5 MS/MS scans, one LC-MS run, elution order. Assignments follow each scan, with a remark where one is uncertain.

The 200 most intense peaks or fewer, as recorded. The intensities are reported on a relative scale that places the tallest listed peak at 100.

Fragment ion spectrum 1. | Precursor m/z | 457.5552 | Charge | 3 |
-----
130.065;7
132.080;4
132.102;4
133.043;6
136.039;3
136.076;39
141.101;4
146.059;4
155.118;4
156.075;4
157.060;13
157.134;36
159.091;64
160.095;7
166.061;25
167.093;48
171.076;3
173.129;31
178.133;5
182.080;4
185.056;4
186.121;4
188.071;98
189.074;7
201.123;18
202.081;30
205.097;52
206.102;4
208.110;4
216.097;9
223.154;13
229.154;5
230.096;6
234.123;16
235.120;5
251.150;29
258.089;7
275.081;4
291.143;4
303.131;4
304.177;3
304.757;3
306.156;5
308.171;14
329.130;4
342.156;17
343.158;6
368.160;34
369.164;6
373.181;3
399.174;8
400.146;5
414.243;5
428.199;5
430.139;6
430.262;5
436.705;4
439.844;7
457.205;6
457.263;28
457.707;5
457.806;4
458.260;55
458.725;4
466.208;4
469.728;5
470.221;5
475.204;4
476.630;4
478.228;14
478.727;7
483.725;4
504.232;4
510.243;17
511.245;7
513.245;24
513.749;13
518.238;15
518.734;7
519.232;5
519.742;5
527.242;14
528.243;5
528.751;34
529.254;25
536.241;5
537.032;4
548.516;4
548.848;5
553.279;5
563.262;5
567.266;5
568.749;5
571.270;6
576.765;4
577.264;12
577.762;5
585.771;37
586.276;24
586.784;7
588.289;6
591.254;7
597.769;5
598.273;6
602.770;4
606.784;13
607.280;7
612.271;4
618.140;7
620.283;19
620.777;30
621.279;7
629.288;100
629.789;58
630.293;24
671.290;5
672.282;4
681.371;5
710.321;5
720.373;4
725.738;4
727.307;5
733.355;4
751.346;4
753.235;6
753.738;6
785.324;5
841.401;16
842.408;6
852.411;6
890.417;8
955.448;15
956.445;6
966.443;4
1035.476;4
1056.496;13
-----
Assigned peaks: 205.10 y1 +W, 368.16 y2 +Y, 553.28 y3 +K(cam), 681.37 y4 +K, 841.40 y5 +C(cam), 955.45 y6 +N, 478.23 y6++, 1056.50 y7 +T, 528.75 y7++, 585.77 y8++ +N, 629.29 y9++ +S, 201.12 b2 +LS, 576.77 y8-H2O++, 577.26 y8-NH3++, 620.28 y9-H2O++, 620.78 y9-NH3++, 672.28 b6-H2O, 173.13 a2, 202.08 internal SN, 216.10 internal NT, 275.08 internal NC(cam), 303.13 internal SNT, 588.29 internal NC(cam)KK(cam), 133.04 imm C(cam), 136.08 imm Y, 159.09 imm W, 160.10 imm W isotope, 206.10 y1 isotope, 369.16 y2 isotope, 478.73 y6++ isotope, 529.25 y7++ isotope, 577.76 y8-NH3++ isotope, 586.28 y8++ isotope, 586.78 y8++ 2nd isotope, 621.28 y9-NH3++ isotope, 629.79 y9++ isotope, 630.29 y9++ 2nd isotope, 842.41 y5 isotope, 956.45 y6 isotope
Match: LSNTNC(cam)KK(cam)YW
Estimated confidence: likely

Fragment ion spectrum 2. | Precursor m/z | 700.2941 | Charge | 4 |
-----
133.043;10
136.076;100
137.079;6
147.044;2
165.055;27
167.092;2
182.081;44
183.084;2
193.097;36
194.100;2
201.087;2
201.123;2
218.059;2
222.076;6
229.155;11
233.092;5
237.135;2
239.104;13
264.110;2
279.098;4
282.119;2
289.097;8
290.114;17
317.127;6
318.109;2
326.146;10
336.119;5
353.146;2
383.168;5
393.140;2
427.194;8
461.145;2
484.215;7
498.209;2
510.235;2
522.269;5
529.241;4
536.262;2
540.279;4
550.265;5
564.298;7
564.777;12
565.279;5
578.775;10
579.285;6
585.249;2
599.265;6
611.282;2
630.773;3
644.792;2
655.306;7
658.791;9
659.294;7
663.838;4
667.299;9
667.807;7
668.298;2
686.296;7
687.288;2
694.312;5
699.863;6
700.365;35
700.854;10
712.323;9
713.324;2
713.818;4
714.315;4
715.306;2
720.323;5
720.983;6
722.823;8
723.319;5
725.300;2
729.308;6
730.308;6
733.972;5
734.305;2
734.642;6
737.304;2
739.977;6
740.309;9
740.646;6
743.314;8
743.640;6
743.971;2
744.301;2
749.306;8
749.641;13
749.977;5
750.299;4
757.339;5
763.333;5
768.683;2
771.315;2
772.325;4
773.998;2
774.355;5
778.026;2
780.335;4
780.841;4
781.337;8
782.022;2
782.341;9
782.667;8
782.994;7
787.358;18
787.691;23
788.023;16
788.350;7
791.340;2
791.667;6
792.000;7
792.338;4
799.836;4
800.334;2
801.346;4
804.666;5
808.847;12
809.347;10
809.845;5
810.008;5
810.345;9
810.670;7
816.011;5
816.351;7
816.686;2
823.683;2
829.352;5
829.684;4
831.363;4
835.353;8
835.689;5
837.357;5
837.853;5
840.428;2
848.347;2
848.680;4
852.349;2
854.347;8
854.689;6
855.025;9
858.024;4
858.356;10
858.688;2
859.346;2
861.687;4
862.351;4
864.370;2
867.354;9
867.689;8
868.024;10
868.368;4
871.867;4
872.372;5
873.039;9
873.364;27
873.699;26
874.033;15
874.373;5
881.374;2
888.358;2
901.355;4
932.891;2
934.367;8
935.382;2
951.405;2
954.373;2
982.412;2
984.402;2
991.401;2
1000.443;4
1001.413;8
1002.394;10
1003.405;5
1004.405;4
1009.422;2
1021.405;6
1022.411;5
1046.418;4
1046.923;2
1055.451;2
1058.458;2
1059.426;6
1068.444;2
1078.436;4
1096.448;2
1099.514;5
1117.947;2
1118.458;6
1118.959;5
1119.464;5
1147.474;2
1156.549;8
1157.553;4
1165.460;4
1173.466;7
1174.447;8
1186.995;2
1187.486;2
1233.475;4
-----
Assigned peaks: 182.08 y1 +Y, 353.15 y3 +GN, 951.41 y8, 326.15 b3 +STH, 427.19 b4 +T, 540.28 b5 +L, 655.31 b6 +D, 840.43 b7 +K(cam), 1000.44 b8 +C(cam), 529.24 b9++ +G, 1156.55 b10 +V, 578.78 b10++, 658.79 b11++ +C(cam), 722.82 b12++ +Q, 808.85 b14++ +GD, 837.36 b15++ +G, 749.31 b20+++, 816.01 b22+++ +VT, 873.04 b24+++ +GN, 279.10 y2-NH3, 336.12 y3-NH3, 934.37 y8-NH3, 1021.41 y9-NH3, 1165.46 y11-NH3, 862.35 y16-H2O++, 522.27 b5-H2O, 713.82 b12-H2O++, 799.84 b14-H2O++, 871.87 b16-H2O++, 1046.42 b19-NH3++, 317.13 internal C(cam)GV, 461.15 internal C(cam)QGD, 133.04 imm C(cam), 136.08 imm Y, 137.08 imm Y isotope, 183.08 y1 isotope, 659.29 b11++ isotope, 714.32 b12-H2O++ isotope, 723.32 b12++ isotope, 749.64 b20+++ isotope, 749.98 b20+++ 2nd isotope, 800.33 b14-H2O++ isotope, 809.35 b14++ isotope, 809.85 b14++ 2nd isotope, 810.35 b14++ 3rd isotope, 816.35 b22+++ isotope, 816.69 b22+++ 2nd isotope, 837.85 b15++ isotope, 872.37 b16-H2O++ isotope, 1022.41 y9-NH3 isotope, 1046.92 b19-NH3++ isotope, 1157.55 b10 isotope
Match: STHTLDK(cam)C(cam)GVC(cam)QGDGSSC(cam)THVTGNY
Estimated confidence: possible
Other candidates: STHTLD(cam)KC(cam)GVC(cam)QGDGSSC(cam)THVTGNY (unlikely)

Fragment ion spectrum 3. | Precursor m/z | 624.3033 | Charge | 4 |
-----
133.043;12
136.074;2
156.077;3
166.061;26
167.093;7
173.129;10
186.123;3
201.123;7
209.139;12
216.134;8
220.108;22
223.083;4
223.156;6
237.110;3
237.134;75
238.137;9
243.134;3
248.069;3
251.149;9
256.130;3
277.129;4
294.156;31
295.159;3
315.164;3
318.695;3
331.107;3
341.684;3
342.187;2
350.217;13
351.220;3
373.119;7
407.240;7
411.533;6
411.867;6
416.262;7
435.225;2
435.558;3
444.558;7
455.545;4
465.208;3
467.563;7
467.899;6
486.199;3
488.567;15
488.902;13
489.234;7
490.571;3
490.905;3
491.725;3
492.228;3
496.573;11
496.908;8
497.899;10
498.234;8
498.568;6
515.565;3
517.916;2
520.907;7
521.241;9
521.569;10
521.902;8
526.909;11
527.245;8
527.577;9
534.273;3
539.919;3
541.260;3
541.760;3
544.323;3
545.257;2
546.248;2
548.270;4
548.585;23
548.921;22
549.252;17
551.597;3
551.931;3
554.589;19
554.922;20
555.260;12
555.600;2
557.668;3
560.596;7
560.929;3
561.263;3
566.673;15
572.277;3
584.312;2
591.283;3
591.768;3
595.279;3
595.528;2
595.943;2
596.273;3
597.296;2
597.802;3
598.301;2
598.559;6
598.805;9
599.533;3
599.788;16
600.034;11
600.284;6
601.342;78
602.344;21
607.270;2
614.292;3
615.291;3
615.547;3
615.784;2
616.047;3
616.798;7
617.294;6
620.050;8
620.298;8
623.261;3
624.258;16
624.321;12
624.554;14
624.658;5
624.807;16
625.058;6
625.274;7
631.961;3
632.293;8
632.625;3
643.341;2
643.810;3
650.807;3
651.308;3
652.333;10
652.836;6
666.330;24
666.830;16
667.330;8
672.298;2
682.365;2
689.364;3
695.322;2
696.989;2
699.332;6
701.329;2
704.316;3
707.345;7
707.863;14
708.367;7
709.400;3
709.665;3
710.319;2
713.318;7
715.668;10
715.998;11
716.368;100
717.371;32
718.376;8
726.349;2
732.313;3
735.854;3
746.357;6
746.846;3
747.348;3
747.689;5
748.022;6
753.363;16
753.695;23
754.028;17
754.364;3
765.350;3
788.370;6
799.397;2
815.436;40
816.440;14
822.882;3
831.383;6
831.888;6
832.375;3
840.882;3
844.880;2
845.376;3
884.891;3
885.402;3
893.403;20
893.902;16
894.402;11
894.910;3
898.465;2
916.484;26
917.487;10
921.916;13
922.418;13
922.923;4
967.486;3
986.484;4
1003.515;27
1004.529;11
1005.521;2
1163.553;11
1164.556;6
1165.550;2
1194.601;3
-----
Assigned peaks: 416.26 y3 +RQL, 544.32 y4 +Q, 601.34 y5 +G, 716.37 y6 +D, 815.44 y7 +V, 916.48 y8 +T, 1003.52 y9 +S, 1163.55 y10 +C(cam), 650.81 y11++ +H, 707.35 y12++ +L, 844.88 y14++ +C(cam)D, 893.40 y15++ +P, 595.94 y15+++, 715.67 y18+++ +SSK(cam), 753.36 y19+++ +I, 599.53 y20++++ +H, 237.13 b2 +VH, 350.22 b3 +I, 709.40 b6 +SSK(cam), 541.26 b9++ +PC(cam)D, 1194.60 b10 +L, 597.80 b10++, 666.33 b11++ +H, 444.56 b11+++, 497.90 b12+++ +C(cam), 526.91 b13+++ +S, 560.60 b14+++ +T, 631.96 b16+++ +VD, 788.37 b20+++, 243.13 y2-NH3, 584.31 y5-NH3, 898.47 y8-H2O, 986.48 y9-NH3, 884.89 y15-NH3++, 831.38 b14-H2O++, 209.14 a2, 620.05 p-NH3++++, 173.13 internal IS-CO, 201.12 internal IS, 223.16 internal HI-CO, 248.07 internal C(cam)S, 251.15 internal HI, 342.19 internal GQR, 373.12 internal PC(cam)D, 486.20 internal PC(cam)DL, 623.26 internal PC(cam)DLH, 133.04 imm C(cam), 238.14 b2 isotope, 351.22 b3 isotope, 498.23 b12+++ isotope, 498.57 b12+++ 2nd isotope, 527.25 b13+++ isotope, 527.58 b13+++ 2nd isotope, 541.76 b9++ isotope, 560.93 b14+++ isotope, 561.26 b14+++ 2nd isotope, 596.27 y15+++ isotope, 598.30 b10++ isotope, 602.34 y5 isotope, 620.30 p-NH3++++ isotope, 651.31 y11++ isotope, 666.83 b11++ isotope, 667.33 b11++ 2nd isotope, 716.00 y18+++ isotope, 717.37 y6 isotope, 718.38 y6 2nd isotope, 753.70 y19+++ isotope, 754.03 y19+++ 2nd isotope, 754.36 y19+++ 3rd isotope, 816.44 y7 isotope, 831.89 b14-H2O++ isotope, 845.38 y14++ isotope, 893.90 y15++ isotope, 894.40 y15++ 2nd isotope, 894.91 y15++ 3rd isotope, 917.49 y8 isotope, 1164.56 y10 isotope, 1165.55 y10 2nd isotope
Match: VHISSK(cam)PC(cam)DLHC(cam)STVDGQRQL
Estimated confidence: possible
Other candidates: (cam)-VHISSKPC(cam)DLHC(cam)STVDGQRQL (unlikely); VH(cam)ISSKPC(cam)DLHC(cam)STVDGQRQL (unlikely)

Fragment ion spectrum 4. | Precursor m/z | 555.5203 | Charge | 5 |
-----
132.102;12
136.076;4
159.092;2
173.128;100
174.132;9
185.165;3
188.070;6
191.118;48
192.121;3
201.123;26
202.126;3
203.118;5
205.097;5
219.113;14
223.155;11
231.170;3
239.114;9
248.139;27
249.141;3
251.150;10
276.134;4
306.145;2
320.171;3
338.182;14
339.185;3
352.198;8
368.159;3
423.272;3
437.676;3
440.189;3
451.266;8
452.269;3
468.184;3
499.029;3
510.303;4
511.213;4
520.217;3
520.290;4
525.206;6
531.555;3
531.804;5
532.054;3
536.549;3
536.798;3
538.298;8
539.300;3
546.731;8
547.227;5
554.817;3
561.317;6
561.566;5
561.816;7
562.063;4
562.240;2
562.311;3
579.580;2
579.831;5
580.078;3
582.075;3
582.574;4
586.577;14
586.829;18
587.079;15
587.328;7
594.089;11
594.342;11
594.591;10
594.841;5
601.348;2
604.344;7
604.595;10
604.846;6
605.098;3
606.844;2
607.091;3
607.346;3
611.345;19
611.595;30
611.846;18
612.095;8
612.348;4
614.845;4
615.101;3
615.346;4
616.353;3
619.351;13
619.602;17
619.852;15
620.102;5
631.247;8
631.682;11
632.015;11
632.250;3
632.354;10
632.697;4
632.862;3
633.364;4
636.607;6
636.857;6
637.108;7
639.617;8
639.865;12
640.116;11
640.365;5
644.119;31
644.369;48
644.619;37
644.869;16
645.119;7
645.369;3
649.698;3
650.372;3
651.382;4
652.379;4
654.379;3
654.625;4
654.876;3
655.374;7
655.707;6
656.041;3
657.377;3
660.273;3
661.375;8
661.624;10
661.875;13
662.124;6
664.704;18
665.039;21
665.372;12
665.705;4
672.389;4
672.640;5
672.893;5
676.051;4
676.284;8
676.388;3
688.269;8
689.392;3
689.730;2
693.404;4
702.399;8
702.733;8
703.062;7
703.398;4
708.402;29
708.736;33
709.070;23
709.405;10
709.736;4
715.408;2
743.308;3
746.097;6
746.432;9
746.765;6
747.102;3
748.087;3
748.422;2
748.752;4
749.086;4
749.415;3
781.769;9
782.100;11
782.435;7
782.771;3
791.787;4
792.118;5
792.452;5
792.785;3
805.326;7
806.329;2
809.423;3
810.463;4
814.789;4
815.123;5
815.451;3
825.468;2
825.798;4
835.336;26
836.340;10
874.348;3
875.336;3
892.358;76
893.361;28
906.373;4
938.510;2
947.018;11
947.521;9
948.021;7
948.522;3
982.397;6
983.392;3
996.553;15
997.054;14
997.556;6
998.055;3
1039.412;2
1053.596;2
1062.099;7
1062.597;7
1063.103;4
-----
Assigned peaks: 132.10 y1 +L, 231.17 y2 +V, 601.35 y10++, 676.05 y18+++, 1062.10 y19++ +P, 708.40 y19+++, 746.10 y20+++ +I, 791.79 y21+++ +H, 825.47 y22+++ +T, 201.12 b2 +SL, 538.30 b5 +VTH, 651.38 b6 +I, 1053.60 y19-NH3++, 520.29 b5-H2O, 173.13 a2, 510.30 a5, 174.13 a2 isotope, 202.13 b2 isotope, 539.30 b5 isotope, 676.39 y18+++ isotope, 708.74 y19+++ isotope, 709.07 y19+++ 2nd isotope, 709.41 y19+++ 3rd isotope, 746.43 y20+++ isotope, 746.77 y20+++ 2nd isotope, 747.10 y20+++ 3rd isotope, 792.12 y21+++ isotope, 792.45 y21+++ 2nd isotope, 792.79 y21+++ 3rd isotope, 825.80 y22+++ isotope, 1062.60 y19++ isotope, 1063.10 y19++ 2nd isotope
Match: SLVTHIPAGARDIQIVERKK(cam)SADVL
Estimated confidence: unlikely
Other candidates: SLVTHIPAGARDIQIVERK(cam)KSADVL (unlikely); SLVTHIPAGARD(cam)IQIVERKKSADVL (unlikely)

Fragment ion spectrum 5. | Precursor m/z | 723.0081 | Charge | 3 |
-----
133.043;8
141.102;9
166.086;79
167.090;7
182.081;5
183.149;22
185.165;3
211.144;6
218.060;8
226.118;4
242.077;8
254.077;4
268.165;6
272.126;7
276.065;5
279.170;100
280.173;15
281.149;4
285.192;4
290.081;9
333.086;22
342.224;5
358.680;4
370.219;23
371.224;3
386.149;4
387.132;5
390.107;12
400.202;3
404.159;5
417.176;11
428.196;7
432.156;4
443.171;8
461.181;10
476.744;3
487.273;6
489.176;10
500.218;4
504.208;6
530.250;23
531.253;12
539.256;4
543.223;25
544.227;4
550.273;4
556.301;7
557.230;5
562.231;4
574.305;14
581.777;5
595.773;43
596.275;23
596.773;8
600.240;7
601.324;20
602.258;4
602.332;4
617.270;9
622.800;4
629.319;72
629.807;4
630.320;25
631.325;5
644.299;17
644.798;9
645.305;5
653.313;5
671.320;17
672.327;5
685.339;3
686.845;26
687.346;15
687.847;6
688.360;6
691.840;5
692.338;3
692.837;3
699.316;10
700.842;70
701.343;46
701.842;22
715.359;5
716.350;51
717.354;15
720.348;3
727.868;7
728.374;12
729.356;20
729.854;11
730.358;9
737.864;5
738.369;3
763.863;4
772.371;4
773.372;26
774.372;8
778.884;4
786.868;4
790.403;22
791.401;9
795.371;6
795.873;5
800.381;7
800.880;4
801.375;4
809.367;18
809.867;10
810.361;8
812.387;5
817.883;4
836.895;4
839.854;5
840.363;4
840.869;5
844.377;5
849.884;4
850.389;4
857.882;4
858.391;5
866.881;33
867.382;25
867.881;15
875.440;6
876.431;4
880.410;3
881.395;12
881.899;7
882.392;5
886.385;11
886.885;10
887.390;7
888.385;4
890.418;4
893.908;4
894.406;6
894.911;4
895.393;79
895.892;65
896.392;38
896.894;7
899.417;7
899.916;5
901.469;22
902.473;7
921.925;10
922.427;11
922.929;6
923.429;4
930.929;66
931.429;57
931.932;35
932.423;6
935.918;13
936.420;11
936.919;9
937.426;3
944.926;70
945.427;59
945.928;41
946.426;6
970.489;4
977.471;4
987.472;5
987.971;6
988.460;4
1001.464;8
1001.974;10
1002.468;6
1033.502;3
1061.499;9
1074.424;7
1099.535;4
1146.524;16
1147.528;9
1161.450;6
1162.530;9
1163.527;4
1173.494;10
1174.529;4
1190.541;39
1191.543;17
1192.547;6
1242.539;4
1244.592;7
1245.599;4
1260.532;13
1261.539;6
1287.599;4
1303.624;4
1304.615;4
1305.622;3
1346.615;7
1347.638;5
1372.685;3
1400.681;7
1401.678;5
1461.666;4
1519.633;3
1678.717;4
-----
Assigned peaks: 166.09 y1 +F, 279.17 y2 +L, 977.47 y9, 370.22 b3 +(cam)-RGV, 530.25 b4 +C(cam), 629.32 b5 +V, 716.35 b6 +S, 358.68 b6++, 773.37 b7 +G, 901.47 b8 +K, 1061.50 b9 +C(cam), 1190.54 b10 +E, 595.77 b10++, 1287.60 b11 +P, 644.30 b11++, 1400.68 b12 +I, 700.84 b12++, 729.36 b13++ +G, 809.37 b14++ +C(cam), 866.88 b15++ +D, 895.39 b16++ +G, 944.93 b17++ +V, 1001.46 b18++ +L, 691.84 b12-H2O++, 720.35 b13-H2O++, 857.88 b15-H2O++, 886.39 b16-H2O++, 935.92 b17-H2O++, 342.22 a3, 601.32 a5, 688.36 a6, 1033.50 a9, 1372.69 a12, 183.15 internal PI-CO, 211.14 internal PI, 218.06 internal GC(cam), 268.17 internal PIG, 272.13 internal DGV, 276.07 internal C(cam)D, 290.08 internal C(cam)E, 333.09 internal GC(cam)D, 387.13 internal C(cam)EP, 390.11 internal GC(cam)DG, 404.16 internal C(cam)VSG, 428.20 internal PIGC(cam), 432.16 internal C(cam)DGV, 500.22 internal C(cam)EPI, 543.22 internal PIGC(cam)D, 600.24 internal PIGC(cam)DG, 133.04 imm C(cam), 167.09 y1 isotope, 280.17 y2 isotope, 371.22 b3 isotope, 531.25 b4 isotope, 544.23 internal PIGC(cam)D isotope, 596.28 b10++ isotope, 596.77 b10++ 2nd isotope, 602.33 a5 isotope, 630.32 b5 isotope, 631.33 b5 2nd isotope, 644.80 b11++ isotope, 645.31 b11++ 2nd isotope, 692.34 b12-H2O++ isotope, 692.84 b12-H2O++ 2nd isotope, 701.34 b12++ isotope, 701.84 b12++ 2nd isotope, 717.35 b6 isotope, 729.85 b13++ isotope, 730.36 b13++ 2nd isotope, 774.37 b7 isotope, 809.87 b14++ isotope, 858.39 b15-H2O++ isotope, 867.38 b15++ isotope, 867.88 b15++ 2nd isotope, 886.89 b16-H2O++ isotope, 887.39 b16-H2O++ 2nd isotope, 895.89 b16++ isotope, 896.39 b16++ 2nd isotope, 896.89 b16++ 3rd isotope, 902.47 b8 isotope, 936.42 b17-H2O++ isotope, 936.92 b17-H2O++ 2nd isotope, 937.43 b17-H2O++ 3rd isotope, 945.43 b17++ isotope, 945.93 b17++ 2nd isotope, 946.43 b17++ 3rd isotope, 1001.97 b18++ isotope, 1002.47 b18++ 2nd isotope, 1191.54 b10 isotope, 1192.55 b10 2nd isotope, 1401.68 b12 isotope
Match: (cam)-RGVC(cam)VSGKC(cam)EPIGC(cam)DGVLF
Estimated confidence: likely

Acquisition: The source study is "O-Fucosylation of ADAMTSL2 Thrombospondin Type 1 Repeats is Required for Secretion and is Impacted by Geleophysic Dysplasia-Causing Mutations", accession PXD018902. Taxon: Mus musculus. The study maps glycan modifications on the thrombospondin type 1 repeats of ADAMTSL2, including O-fucosylation, glucose-fucose elongation, C-mannosylation and N-glycosylation. Recombinant mouse ADAMTSL2 (wild type or the geleophysic dysplasia mutant S641L) was expressed in HEK293T cells, purified and digested with trypsin or chymotrypsin for glycopeptide mass spectrometry. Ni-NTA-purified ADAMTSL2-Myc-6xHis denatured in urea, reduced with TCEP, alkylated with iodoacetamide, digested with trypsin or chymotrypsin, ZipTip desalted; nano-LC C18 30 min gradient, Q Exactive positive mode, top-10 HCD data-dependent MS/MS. Sample conditions: strain: HEK293T (expression host); material: purified recombinant ADAMTSL2-Myc-6xHis protein. The protein sample was treated with chymotrypsin for digestion. The peptide ions were fragmented by HCD; the mass spectrometer was Q Exactive.